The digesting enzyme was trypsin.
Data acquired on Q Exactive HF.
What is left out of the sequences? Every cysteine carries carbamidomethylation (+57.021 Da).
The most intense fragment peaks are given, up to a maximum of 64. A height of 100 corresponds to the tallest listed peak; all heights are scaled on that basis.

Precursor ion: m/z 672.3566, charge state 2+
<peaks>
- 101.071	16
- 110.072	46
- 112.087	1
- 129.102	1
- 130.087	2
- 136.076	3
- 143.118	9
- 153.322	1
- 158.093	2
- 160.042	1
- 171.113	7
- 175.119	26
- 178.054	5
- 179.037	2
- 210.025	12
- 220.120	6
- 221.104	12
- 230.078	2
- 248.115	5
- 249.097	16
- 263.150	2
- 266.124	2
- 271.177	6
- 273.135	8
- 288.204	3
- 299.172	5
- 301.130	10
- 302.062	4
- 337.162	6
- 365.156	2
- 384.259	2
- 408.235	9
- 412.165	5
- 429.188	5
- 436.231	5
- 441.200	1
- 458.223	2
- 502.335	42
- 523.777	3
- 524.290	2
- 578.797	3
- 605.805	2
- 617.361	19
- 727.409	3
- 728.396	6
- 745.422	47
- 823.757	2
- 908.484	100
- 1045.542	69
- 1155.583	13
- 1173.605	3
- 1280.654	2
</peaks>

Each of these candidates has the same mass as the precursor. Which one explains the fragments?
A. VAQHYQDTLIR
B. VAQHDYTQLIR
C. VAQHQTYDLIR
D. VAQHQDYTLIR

The answer is VAQHYQDTLIR, option A. Matches (b and y ions) = 11 for A, 8 for B, 8 for C and 9 for D.

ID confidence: 99%
Fragment assignments: 101.071 is imm(Q) | 110.072 is imm(H) | 112.087 is imm(R-NH3) | 136.076 is imm(Y) | 143.118 is a(2) | 158.093 is y(1)-NH3 | 171.113 is b(2) | 175.119 is y(1) | 266.124 is int(QH) | 271.177 is a(3) | 273.135 is int(HY-CO) | 288.204 is y(2) | 299.172 is b(3) | 301.130 is int(HY) | 337.162 is int(AQH) | 384.259 is y(3)-NH3 | 408.235 is a(4) | 429.188 is int(QHY) | 436.231 is b(4) | 458.223 is int(QDTL) | 502.335 is y(4) | 578.797 is y(9)-NH3 2+ | 617.361 is y(5) | 727.409 is y(6)-H2O | 728.396 is y(6)-NH3 | 745.422 is y(6) | 908.484 is y(7) | 1045.542 is y(8) | 1155.583 is y(9)-H2O | 1173.605 is y(9)